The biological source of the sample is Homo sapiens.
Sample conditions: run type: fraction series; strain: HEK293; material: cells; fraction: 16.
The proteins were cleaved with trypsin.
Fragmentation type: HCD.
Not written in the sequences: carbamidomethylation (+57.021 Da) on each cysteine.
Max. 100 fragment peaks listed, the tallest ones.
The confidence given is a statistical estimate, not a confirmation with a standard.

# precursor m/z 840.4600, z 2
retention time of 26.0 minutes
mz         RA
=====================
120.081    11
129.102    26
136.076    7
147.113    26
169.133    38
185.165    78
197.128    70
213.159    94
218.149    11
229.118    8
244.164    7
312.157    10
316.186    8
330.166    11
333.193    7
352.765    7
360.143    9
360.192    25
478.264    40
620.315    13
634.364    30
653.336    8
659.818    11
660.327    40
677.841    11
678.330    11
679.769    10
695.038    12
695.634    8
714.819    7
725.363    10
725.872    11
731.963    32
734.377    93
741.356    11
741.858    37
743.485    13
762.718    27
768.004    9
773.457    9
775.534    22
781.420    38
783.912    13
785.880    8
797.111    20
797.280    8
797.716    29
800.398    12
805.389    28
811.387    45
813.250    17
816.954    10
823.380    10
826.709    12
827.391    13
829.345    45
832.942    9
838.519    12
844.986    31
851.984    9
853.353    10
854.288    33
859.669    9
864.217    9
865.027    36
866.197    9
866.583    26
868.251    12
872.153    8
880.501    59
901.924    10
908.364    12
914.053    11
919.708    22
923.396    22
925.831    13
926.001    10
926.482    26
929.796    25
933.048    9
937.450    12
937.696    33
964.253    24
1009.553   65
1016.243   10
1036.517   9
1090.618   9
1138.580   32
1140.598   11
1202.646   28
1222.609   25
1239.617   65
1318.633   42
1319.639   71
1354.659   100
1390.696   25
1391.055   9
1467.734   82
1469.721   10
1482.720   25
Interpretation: LVIN[+0.9840]TEEVFRPYAK 90%
Chemical formula: C78H122N18O23
Calculated monoisotopic mass: 1678.8930 Da
Error: +7.4 ppm
Precursor neutral mass: 1678.905 Da
Stretches of unproven order: V8-F9, P11-Y12
Fragment assignments: 1354.659 = y(11); 213.159 = b(2); 734.377 = y(12)²⁺; 1467.734 = y(12); 185.165 = a(2); 1009.553 = y(8); 1239.617 = y(10); 880.501 = y(7); 478.264 = y(4); 1138.580 = y(9); 634.364 = y(5); 1202.646 = b(10); 147.113 = y(1); 129.102 = y(1)-H2O; 1222.609 = y(10)-NH3; 620.315 = y(10)²⁺; 783.912 = y(13)²⁺; 800.398 = b(7); 330.166 = internal IN[+0.9840]T; 725.872 = y(12)-NH3²⁺; 677.841 = y(11)²⁺; 218.149 = y(2); 120.081 = imm(F); 725.363 = y(12)-H2O²⁺; 312.157 = internal IN[+0.9840]T-H2O; 136.076 = imm(Y)